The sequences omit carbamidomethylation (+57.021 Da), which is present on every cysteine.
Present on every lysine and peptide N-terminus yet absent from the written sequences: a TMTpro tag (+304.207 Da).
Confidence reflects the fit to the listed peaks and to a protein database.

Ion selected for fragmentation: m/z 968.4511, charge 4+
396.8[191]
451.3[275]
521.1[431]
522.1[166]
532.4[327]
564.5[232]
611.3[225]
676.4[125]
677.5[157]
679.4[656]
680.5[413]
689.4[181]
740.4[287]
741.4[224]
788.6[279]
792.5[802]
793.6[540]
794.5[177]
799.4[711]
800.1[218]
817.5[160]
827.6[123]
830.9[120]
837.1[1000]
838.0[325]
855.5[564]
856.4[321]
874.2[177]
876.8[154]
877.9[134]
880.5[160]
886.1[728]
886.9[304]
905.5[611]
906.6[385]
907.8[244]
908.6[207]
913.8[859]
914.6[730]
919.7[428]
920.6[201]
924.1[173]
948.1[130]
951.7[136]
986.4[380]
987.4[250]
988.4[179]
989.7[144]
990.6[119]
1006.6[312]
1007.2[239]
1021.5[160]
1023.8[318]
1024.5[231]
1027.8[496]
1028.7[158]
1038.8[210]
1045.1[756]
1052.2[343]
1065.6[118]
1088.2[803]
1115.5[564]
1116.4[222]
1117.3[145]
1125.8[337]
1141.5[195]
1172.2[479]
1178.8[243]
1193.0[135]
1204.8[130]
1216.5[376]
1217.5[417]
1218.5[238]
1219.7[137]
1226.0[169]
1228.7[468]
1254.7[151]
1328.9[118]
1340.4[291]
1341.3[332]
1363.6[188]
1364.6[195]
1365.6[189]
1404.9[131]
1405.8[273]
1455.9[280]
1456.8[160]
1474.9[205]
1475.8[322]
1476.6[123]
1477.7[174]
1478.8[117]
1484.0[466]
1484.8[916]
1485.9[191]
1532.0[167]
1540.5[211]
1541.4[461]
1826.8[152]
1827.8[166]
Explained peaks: b2 532.4; y4 611.3; b3 679.4; y5 740.4; b4 792.5; b18³⁺ 799.4; b19³⁺ 837.1; y6 855.5; y6 isotope 856.4; b20³⁺ 886.1; b5 905.5; b5 isotope 906.6; y14²⁺ 913.8; b21³⁺ 919.7; y7 986.4; y7 isotope 987.4; b23³⁺ 1006.6; b15²⁺ 1023.8; y8 1115.5; y8 isotope 1116.4; b27³⁺ 1178.8; y9 1216.5; b19²⁺ 1254.7; y21²⁺ 1340.4; y10 1363.6; y10 isotope 1364.6; y22²⁺ or b10-H2O 1404.9; b10-NH3 1405.8; y24²⁺ 1484.0; y25²⁺ 1540.5
Rank 1: VQFILGTEDDDEEHIPHDLFTEMDELCYR
P(correct): 0.98
Modifications: only the fixed ones | Error: +0.7 ppm | Share of listed intensity explained: 41% | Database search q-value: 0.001 | Organism: Homo sapiens | Observed mass: 3869.775 Da | Stretches of unproven order: V1-Q2, G6-E8, D9-I15, P16-D18, L26-C27, Y28-R29

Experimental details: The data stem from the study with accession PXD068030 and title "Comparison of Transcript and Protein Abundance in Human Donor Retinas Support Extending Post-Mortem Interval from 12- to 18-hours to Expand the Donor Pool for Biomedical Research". The sample is from Homo sapiens. Sample details: material: retina (macular punch inferior to fovea); mixed in multiplex: post-mortem interval 12 h and 18 h, 7 donors; fraction: high pH fraction 22% acetonitrile. Peptides were produced with trypsin as the protease. Measured on Orbitrap Eclipse (CID). Fragment m/z values are accurate only to about 0.5.